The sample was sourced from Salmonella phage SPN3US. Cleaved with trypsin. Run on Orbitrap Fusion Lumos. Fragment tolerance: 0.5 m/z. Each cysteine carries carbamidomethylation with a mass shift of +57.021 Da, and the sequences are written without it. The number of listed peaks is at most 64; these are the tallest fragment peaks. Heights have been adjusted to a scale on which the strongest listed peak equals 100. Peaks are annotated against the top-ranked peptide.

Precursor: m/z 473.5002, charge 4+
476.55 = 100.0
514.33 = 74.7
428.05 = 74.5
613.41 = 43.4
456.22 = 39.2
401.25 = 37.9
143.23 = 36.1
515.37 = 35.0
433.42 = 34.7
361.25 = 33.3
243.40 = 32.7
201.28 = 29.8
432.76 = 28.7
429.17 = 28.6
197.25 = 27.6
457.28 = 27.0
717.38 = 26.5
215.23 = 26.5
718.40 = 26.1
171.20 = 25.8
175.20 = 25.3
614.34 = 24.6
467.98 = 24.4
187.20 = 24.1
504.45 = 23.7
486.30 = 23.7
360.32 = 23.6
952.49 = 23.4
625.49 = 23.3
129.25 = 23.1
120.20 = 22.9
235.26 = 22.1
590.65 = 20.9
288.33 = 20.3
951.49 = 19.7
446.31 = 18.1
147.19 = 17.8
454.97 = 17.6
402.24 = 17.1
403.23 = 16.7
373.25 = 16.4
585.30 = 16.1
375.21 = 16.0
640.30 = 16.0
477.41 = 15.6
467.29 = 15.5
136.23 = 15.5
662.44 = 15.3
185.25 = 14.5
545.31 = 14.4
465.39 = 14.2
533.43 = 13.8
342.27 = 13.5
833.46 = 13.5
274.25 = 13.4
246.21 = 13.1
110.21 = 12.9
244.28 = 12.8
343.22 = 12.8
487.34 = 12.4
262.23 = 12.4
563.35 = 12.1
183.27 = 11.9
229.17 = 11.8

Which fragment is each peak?
y_1 = 175.20, y_2 = 288.33, y_4 = 545.31, y_6 = 717.38, y_7++ = 428.05, y_8 = 951.49, y_8++ = 476.55, y_10++ = 590.65, b_3 = 401.25, b_3++ = 201.28, b_4 = 514.33, b_5 = 613.41, a_3 = 373.25, a_4 = 486.30, Imm-H = 110.21

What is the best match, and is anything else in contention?
1. DREIVVDIPHGDAWLR | near certain

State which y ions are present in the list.
y1, y2, y4, y6, y7, y8 and y10.

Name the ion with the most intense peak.
It is y_8++ at m/z 476.55: the last 8 residues (PHGDAWLR), charge 2+.

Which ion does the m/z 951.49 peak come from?
That peak, m/z 951.49, is y_8: the last 8 residues (PHGDAWLR), charge 1+.